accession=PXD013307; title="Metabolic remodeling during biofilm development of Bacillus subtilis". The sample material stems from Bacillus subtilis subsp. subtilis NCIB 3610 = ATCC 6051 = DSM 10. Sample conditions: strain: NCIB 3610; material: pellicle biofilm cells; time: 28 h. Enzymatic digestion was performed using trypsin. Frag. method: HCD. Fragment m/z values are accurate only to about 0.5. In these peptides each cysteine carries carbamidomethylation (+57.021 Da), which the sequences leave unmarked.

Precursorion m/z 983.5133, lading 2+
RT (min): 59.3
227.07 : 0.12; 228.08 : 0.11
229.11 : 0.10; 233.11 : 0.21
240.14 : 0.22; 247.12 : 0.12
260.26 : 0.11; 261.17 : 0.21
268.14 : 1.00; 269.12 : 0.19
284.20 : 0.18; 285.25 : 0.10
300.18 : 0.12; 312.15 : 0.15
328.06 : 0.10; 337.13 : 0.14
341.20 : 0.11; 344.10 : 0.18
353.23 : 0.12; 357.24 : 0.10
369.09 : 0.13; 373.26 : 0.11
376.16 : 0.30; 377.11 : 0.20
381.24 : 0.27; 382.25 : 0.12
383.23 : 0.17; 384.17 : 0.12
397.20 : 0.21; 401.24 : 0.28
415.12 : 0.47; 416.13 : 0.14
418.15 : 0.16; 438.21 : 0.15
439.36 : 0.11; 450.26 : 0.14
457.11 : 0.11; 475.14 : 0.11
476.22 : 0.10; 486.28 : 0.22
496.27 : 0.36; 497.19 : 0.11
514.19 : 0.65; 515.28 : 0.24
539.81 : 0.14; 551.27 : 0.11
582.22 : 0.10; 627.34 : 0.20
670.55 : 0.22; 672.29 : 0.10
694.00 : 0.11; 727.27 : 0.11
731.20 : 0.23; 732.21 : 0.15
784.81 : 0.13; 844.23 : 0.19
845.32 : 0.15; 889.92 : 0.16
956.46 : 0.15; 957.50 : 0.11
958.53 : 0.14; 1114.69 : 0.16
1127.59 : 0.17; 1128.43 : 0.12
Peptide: DMPAVLPEGLVIGCIPER
Conf.: 0.85
Competing matches: something unlisted (0.15)
Modifications: only the fixed ones | Formula: C86H144N22O26S2 | Precursor mass error: +2.9 ppm | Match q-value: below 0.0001 | Order taken from the database: D1-M2, V5-L6, P7-V11, G13-I15, P16-R18
What each peak is:
227.07 : 0.12 n/a; 228.08 : 0.11 n/a
229.11 : 0.10 n/a; 233.11 : 0.21 n/a
240.14 : 0.22 n/a; 247.12 : 0.12 b2
260.26 : 0.11 n/a; 261.17 : 0.21 n/a
268.14 : 1.00 n/a; 269.12 : 0.19 n/a
284.20 : 0.18 n/a; 285.25 : 0.10 n/a
300.18 : 0.12 n/a; 312.15 : 0.15 n/a
328.06 : 0.10 n/a; 337.13 : 0.14 n/a
341.20 : 0.11 n/a; 344.10 : 0.18 b3
353.23 : 0.12 n/a; 357.24 : 0.10 n/a
369.09 : 0.13 n/a; 373.26 : 0.11 n/a
376.16 : 0.30 n/a; 377.11 : 0.20 n/a
381.24 : 0.27 n/a; 382.25 : 0.12 n/a
383.23 : 0.17 n/a; 384.17 : 0.12 n/a
397.20 : 0.21 b4-H2O; 401.24 : 0.28 y3
415.12 : 0.47 b4; 416.13 : 0.14 b4 isotope
418.15 : 0.16 n/a; 438.21 : 0.15 n/a
439.36 : 0.11 n/a; 450.26 : 0.14 n/a
457.11 : 0.11 n/a; 475.14 : 0.11 n/a
476.22 : 0.10 n/a; 486.28 : 0.22 a5
496.27 : 0.36 b5-H2O or y4-H2O; 497.19 : 0.11 n/a
514.19 : 0.65 y4 or b5; 515.28 : 0.24 n/a
539.81 : 0.14 n/a; 551.27 : 0.11 n/a
582.22 : 0.10 n/a; 627.34 : 0.20 b6
670.55 : 0.22 y12++; 672.29 : 0.10 n/a
694.00 : 0.11 n/a; 727.27 : 0.11 n/a
731.20 : 0.23 y6; 732.21 : 0.15 n/a
784.81 : 0.13 n/a; 844.23 : 0.19 y7
845.32 : 0.15 n/a; 889.92 : 0.16 n/a
956.46 : 0.15 n/a; 957.50 : 0.11 n/a
958.53 : 0.14 n/a; 1114.69 : 0.16 n/a
1127.59 : 0.17 n/a; 1128.43 : 0.12 n/a